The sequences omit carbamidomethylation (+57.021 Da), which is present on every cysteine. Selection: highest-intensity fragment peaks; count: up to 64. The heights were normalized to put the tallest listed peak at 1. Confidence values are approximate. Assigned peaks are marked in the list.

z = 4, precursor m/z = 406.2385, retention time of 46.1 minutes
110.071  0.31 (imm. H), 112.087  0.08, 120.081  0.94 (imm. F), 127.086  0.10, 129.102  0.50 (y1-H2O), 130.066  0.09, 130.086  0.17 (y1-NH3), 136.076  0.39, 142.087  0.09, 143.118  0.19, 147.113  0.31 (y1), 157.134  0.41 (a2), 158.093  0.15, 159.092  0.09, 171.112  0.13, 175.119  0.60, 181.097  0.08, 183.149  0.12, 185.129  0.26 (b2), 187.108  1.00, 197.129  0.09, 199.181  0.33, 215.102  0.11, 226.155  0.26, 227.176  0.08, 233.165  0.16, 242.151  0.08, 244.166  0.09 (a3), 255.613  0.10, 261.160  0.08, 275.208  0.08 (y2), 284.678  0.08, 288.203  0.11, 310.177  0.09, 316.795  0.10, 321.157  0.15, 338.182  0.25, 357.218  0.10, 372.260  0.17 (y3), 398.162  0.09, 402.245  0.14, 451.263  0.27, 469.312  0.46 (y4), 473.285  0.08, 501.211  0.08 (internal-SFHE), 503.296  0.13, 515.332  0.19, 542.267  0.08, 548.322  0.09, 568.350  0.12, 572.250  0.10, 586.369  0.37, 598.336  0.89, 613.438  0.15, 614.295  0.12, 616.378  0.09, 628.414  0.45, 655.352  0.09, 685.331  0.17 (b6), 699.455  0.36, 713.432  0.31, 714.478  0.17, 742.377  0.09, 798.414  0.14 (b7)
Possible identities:
* LASFHELLLEPPKK (99%)
PTMs: none; Calculated mass: 1620.9239 Da; Share of listed intensity explained: 30%; Cleavages seen: 7 of 13; Organism: Oryctolagus cuniculus; Precursor neutral mass: 1620.925 Da; Residues whose order the peaks leave open: L1-A2, S3-E6, L8-E10

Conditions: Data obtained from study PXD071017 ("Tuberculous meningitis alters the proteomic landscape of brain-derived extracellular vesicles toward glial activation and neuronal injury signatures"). The sample was prepared from Oryctolagus cuniculus. The sample: material: brain-derived extracellular vesicles. Digest: trypsin. Mass spectrometer: Orbitrap Exploris 240.